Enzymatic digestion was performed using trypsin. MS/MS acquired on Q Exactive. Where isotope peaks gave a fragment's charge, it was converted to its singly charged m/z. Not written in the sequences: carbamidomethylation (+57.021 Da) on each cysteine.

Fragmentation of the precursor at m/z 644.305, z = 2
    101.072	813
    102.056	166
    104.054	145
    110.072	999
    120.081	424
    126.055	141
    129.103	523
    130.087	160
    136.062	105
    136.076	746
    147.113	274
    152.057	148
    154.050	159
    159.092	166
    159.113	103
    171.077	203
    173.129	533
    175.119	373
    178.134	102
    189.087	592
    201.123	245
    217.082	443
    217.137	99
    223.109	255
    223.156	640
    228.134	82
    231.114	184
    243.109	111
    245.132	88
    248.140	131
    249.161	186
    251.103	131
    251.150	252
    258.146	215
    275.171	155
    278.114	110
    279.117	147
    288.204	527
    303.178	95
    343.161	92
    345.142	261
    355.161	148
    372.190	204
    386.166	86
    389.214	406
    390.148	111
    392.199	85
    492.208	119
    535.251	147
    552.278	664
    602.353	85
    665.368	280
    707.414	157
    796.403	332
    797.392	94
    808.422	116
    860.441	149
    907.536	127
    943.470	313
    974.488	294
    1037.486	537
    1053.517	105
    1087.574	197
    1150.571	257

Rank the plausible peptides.
#1 SEQFMIYNQK [99%]

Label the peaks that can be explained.
101.072 -> Q immonium, 102.056 -> E immonium, 104.054 -> M immonium, 120.081 -> F immonium, 129.103 -> y1-H2O, 130.087 -> y1-NH3, 136.076 -> Y immonium, 147.113 -> y1, 189.087 -> a2, 217.082 -> b2, 258.146 -> y2-NH3, 275.171 -> y2, 345.142 -> b3, 372.190 -> y3-NH3, 389.214 -> y3, 392.199 -> int(FMI), 492.208 -> b4, 535.251 -> y4-NH3, 552.278 -> y4, 665.368 -> y5, 796.403 -> y6, 943.470 -> y7

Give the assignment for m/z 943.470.
Peak at m/z 943.470, assigned y7: the last 7 residues (FMIYNQK), charge 1+.

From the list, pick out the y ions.
y1, y2, y3, y4, y5, y6 and y7.

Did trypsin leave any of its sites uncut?
Zero.

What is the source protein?
1-phosphatidylinositol 4,5-bisphosphate phosphodiesterase eta-1 (PLCH1, Q4KWH8), residues 641 to 650.